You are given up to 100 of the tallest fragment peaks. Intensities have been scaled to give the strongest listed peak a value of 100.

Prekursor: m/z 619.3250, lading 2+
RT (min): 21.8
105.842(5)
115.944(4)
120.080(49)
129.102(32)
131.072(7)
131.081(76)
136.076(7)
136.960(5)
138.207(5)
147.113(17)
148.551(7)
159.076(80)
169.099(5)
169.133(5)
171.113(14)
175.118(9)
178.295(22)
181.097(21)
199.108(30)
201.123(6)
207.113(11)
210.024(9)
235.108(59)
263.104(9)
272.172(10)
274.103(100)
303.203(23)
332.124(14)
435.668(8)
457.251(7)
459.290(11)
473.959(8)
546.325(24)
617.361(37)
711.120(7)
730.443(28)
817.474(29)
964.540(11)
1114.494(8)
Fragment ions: 147.113 y(1) +K | 303.203 y(3) +GV | 459.290 y(5) +GV | 546.325 y(6) +S | 617.361 y(7) +A | 730.443 y(8) +L | 817.474 y(9) +S | 964.540 y(10) +F | 159.076 b(2) +SA | 274.103 b(3) +D | 129.102 y(1)-H2O | 131.081 a(2) | 201.123 internal-SL | 207.113 internal-FS-CO | 235.108 internal-FS | 263.104 internal-DF | 120.080 immonium F
Potential peptides: {"SADFSLASGVGVK": "99%"}
Calculated mass: 1236.6350 Da; Error: +0.3 ppm; Explained intensity: 73%; Observed mass: 1236.635 Da

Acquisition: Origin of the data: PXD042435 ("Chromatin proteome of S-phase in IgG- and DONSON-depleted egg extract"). Sample species: Xenopus laevis. Chromatin isolated, run 1 cm on 5-20% gradient gel, cut into 10 bands, in-gel trypsin digestion, nano LC-MS/MS 30 min gradient on Orbitrap Fusion Lumos, data-dependent acquisition. The sample: material: egg extract replicating chromatin; fraction: band 05. Protein digestion was performed with trypsin. Instrument for these spectra: Orbitrap Fusion Lumos.